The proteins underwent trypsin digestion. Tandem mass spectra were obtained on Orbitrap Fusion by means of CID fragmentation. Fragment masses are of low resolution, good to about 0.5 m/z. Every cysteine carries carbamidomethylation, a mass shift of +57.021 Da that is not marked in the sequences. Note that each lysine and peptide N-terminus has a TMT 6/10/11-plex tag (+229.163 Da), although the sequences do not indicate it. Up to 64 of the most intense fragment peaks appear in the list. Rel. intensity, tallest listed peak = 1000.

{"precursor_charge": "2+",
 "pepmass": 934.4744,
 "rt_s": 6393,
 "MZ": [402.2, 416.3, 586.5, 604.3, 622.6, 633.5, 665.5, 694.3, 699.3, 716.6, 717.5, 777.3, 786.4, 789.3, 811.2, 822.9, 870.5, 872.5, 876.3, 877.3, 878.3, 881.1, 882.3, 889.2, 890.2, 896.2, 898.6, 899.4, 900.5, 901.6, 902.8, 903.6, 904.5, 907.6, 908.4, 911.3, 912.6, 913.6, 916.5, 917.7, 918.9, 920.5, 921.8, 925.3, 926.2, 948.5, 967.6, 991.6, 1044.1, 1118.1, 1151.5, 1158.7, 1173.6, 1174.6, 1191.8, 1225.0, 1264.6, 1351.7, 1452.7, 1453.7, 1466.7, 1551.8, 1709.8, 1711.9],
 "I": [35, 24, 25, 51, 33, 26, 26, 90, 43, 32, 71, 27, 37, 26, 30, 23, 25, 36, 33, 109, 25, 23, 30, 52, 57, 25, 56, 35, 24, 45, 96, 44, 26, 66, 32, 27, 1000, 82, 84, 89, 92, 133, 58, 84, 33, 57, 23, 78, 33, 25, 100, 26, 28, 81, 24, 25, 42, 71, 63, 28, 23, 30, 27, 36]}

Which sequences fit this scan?
SVTSLCAPEYENIR
Posterior probability: 99%
Next best: none in contention

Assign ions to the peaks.
- y3, 402.2
- b2, 416.3
- b4, 604.3
- y5, 694.3
- b5, 717.5
- b6, 877.3
- b6 M+1, 878.3
- y7, 920.5
- parent-H2O²⁺, 925.3
- b7, 948.5
- y8, 991.6
- y9, 1151.5
- b9, 1174.6
- y10, 1264.6
- y11, 1351.7
- y12, 1452.7
- y12 M+1, 1453.7
- b11, 1466.7
- y13, 1551.8

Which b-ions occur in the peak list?
b2, b4, b5, b6, b7, b9 and b11.

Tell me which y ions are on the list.
y3, y5, y7, y8, y9, y10, y11, y12 and y13.

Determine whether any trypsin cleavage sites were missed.
Missed cleavages: none.

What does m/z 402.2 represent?
It is y3 at m/z 402.2: the last 3 residues (NIR), charge 1+.